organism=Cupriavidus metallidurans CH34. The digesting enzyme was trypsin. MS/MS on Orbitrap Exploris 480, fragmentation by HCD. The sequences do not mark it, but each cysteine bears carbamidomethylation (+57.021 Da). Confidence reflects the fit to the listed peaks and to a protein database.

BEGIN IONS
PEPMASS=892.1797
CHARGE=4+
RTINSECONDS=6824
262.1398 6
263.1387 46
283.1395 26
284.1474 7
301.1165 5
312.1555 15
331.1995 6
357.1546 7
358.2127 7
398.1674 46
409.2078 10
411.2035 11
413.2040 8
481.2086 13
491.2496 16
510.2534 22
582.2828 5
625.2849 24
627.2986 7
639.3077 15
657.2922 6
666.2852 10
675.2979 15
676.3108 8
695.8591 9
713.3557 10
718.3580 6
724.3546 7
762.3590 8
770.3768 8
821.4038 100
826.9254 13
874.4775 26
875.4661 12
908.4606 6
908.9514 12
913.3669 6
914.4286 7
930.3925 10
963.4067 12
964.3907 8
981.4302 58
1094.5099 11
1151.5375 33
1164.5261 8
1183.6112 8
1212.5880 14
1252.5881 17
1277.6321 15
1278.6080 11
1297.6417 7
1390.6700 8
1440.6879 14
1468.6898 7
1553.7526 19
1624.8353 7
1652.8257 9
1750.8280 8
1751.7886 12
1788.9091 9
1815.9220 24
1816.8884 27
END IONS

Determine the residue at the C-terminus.
That is lysine (K).

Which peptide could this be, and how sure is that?
YVIDLNRPPDNQNLYPGQDTTGLCPVDTFDK (prob. 99%)

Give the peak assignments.
y7 821.4038, y8 981.4302, int(PGQD) 398.1674, b2 263.1387, y10 1151.5375, int(PGQ) 283.1395, b7 874.4775, y5 625.2849, b15 1815.9220, y4 510.2534, y11 1252.5881, b4 491.2496, int(PVDTFD) 675.2979, int(PVD) 312.1555, b14++ 826.9254, y8-H2O 963.4067, y7++ 411.2035, y9 1094.5099, b12++ 713.3557, int(PPDNQN) 666.2852, y3 409.2078, b14 1652.8257, int(PVDT) 413.2040, b13++ 770.3768, b10 1183.6112, y8-NH3 964.3907, y16 1750.8280, a14 1624.8353, b11 1297.6417, y6 724.3546, y13 1468.6898, b3-H2O 358.2127, b15++ 908.4606, y2 262.1398, int(GQD) 301.1165